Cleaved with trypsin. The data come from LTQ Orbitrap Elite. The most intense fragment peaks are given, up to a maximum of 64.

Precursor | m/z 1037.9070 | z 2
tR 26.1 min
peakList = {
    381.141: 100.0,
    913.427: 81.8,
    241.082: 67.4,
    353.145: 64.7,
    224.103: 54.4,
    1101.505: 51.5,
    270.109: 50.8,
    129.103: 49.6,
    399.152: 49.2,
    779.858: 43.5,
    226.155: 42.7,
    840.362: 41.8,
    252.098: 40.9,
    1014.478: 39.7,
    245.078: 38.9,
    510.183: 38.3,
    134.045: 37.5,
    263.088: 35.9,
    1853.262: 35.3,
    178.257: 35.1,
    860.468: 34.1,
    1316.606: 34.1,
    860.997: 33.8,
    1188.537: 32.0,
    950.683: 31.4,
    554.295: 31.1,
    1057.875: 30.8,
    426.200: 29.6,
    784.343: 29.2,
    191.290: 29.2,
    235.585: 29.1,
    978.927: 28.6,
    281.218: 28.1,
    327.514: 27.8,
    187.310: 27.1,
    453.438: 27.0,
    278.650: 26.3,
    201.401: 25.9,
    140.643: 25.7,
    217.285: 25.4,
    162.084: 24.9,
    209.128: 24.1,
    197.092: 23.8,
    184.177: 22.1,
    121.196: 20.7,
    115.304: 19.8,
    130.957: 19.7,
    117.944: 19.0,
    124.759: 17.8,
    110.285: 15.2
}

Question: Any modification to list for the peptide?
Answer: Yes, list phosphorylation on S14.

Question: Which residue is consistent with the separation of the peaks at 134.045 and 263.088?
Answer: Gap: 129.043 | Match: glutamate (E) | Residue mass: 129.043

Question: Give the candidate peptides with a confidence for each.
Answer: {"KPAQETEETSSQES[Phospho]AEED": "near certain, 99%"}

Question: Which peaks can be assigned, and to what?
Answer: y(1) 134.045 | b(2)-NH3 209.128 | b(2) 226.155 | y(2)-H2O 245.078 | y(2) 263.088 | PAQE internal 426.200 | b(5) 554.295 | b(8) 913.427 | b(9) 1014.478 | b(10) 1101.505 | b(11) 1188.537 | b(12) 1316.606